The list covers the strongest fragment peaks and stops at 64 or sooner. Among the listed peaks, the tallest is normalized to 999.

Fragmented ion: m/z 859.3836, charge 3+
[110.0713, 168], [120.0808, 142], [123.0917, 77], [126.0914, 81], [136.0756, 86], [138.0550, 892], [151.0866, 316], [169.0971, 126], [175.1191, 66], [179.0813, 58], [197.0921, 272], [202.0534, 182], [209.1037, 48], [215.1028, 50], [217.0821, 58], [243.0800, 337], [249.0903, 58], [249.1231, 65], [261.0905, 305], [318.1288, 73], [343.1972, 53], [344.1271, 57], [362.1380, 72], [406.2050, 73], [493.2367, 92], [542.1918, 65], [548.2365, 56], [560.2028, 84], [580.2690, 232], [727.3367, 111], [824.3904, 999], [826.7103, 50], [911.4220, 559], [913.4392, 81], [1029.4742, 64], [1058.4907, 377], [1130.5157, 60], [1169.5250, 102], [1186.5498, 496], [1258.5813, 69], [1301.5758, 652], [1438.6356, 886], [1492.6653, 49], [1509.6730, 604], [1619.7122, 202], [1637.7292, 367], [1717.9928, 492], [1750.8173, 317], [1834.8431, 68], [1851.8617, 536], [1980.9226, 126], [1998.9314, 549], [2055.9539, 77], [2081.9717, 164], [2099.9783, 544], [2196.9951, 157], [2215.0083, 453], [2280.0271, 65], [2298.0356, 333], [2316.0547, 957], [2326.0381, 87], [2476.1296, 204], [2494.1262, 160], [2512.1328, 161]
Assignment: [+42.0106]-AM[+15.9949]TDTFTLQAHDQFSPFSSSSGR
How sure: moderate
Observed mass: 2575.129 Da
Marked peaks:
  110.0713 imm H
  120.0808 imm F
  151.0866 y3-H2O^2
  175.1191 y1
  197.0921 b2-CH4SO
  209.1037 AH internal
  217.0821 TD internal
  243.0800 b2-H2O
  249.0903 M[+15.9949]T internal
  249.1231 TF internal
  261.0905 b2
  318.1288 TDT internal
  343.1972 TLQ internal
  344.1271 b3-H2O
  362.1380 b3
  406.2050 y4
  493.2367 y5
  560.2028 b5-H2O
  580.2690 y6
  727.3367 y7
  824.3904 y8
  911.4220 y9
  1058.4907 y10
  1169.5250 y11-NH3
  1186.5498 y11
  1301.5758 y12
  1438.6356 y13
  1509.6730 y14
  1619.7122 y15-H2O
  1637.7292 y15
  1750.8173 y16
  1834.8431 y17-NH3
  1851.8617 y17
  1980.9226 y18-H2O
  1998.9314 y18
  2081.9717 y19-H2O
  2099.9783 y19
  2196.9951 y20-H2O
  2215.0083 y20
  2298.0356 y21-H2O
  2316.0547 y21

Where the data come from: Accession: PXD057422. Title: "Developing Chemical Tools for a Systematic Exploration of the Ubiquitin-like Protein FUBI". The biological source of the sample is Homo sapiens. Sample conditions: strain: HEK293T; material: cell lysate pulldown; extract: neutravidin affinity pulldown. The digestion used trypsin. The spectra were recorded on Orbitrap Exploris 480. Fragments with a clear isotope pattern were recalculated as singly charged ions.